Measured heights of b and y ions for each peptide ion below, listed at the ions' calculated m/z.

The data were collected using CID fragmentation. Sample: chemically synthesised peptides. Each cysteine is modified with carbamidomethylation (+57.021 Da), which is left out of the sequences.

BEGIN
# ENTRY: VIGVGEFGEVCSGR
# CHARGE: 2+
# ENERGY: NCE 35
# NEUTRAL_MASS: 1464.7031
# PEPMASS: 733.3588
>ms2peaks
pk 213.160 3 (b2)
pk 232.140 2 (y2)
pk 270.181 11 (b3)
pk 319.172 9 (y3)
pk 369.250 11 (b4)
pk 426.271 3 (b5)
pk 456.206 3 (y8 2+)
pk 479.203 36 (y4)
pk 520.727 1 (y9 2+)
pk 549.238 5 (y10 2+)
pk 555.314 11 (b6)
pk 578.271 30 (y5)
pk 598.772 14 (y11 2+)
pk 627.283 95 (y12 2+)
pk 683.825 21 (y13 2+)
pk 702.382 23 (b7)
pk 707.314 14 (y6)
pk 759.404 4 (b8)
pk 764.336 67 (y7)
pk 888.446 13 (b9)
pk 911.404 58 (y8)
pk 987.515 16 (b10)
pk 1040.447 18 (y9)
pk 1097.468 100 (y10)
pk 1147.545 7 (b11)
pk 1196.536 6 (y11)
pk 1234.577 2 (b12)
pk 1253.558 27 (y12)
pk 1291.599 1 (b13)
END

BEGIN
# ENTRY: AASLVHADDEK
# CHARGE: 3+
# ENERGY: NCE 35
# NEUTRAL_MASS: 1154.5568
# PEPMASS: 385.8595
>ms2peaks
pk 143.081 7 (b2)
pk 276.155 13 (y2)
pk 357.656 1 (y6 2+)
pk 407.190 7 (y7 2+)
pk 440.712 4 (b9 2+)
pk 463.733 4 (y8 2+)
pk 507.249 100 (y9 2+)
pk 542.767 7 (y10 2+)
pk 577.246 1 (y5)
END

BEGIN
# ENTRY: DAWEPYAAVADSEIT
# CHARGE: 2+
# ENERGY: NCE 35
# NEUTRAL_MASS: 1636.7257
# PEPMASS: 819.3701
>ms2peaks
pk 362.192 4 (y3)
pk 373.151 5 (b3)
pk 449.224 9 (y4)
pk 502.193 16 (b4)
pk 564.251 8 (y5)
pk 599.246 11 (b5)
pk 635.288 29 (y6)
pk 734.357 22 (y7)
pk 762.309 11 (b6)
pk 805.394 14 (y8)
pk 833.346 12 (b7)
pk 876.431 4 (y9)
pk 904.384 20 (b8)
pk 1003.452 40 (b9)
pk 1039.494 12 (y10)
pk 1074.489 13 (b10)
pk 1136.547 24 (y11)
pk 1189.516 17 (b11)
pk 1265.590 5 (y12)
pk 1276.548 100 (b12)
pk 1405.591 9 (b13)
END

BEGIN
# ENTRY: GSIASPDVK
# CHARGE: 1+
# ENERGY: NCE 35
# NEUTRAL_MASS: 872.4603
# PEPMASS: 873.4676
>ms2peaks
pk 329.182 9 (b4)
pk 361.208 6 (y3)
pk 416.214 34 (b5)
pk 458.261 100 (y4)
pk 513.267 5 (b6)
pk 545.293 39 (y5)
pk 616.330 30 (y6)
pk 628.294 55 (b7)
pk 727.362 70 (b8)
pk 729.414 15 (y7)
pk 816.446 4 (y8)
END